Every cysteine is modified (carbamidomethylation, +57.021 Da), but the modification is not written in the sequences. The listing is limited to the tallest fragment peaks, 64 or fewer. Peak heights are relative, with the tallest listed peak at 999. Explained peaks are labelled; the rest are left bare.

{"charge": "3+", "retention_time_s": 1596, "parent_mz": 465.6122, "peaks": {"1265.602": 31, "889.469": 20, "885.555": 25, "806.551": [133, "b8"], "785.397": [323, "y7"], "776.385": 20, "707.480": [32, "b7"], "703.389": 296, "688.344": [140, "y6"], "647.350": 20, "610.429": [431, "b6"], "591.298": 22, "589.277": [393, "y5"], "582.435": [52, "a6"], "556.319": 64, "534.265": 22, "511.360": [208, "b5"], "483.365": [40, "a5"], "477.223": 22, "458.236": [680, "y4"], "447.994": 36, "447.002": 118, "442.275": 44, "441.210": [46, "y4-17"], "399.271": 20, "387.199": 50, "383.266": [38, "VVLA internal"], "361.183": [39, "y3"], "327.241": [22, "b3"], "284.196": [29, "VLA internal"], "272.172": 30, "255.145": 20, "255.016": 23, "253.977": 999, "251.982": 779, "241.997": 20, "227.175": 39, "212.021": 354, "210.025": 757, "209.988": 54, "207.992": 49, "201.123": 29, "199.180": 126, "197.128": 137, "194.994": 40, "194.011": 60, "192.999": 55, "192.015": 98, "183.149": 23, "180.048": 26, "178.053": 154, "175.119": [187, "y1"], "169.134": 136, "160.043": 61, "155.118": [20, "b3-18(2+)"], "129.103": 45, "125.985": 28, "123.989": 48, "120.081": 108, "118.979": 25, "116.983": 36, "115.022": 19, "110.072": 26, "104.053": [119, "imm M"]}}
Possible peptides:
1. KVVLAVPVMPADR (secure)
Molecular formula: C63H111N17O16S
Bond coverage: 8 of 12
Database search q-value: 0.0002
Protein: Phosphoribosyltransferase domain-containing protein (ACA1_183300, L8HAD1)
Protein's organism: Acanthamoeba castellanii
Order taken from the database: K1-V3, L4-A5, A11-D12

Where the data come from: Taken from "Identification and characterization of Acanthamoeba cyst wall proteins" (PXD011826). Source organism: Acanthamoeba castellanii str. Neff. The sample: strain: Neff; material: purified mature cyst walls. Proteolysis: trypsin.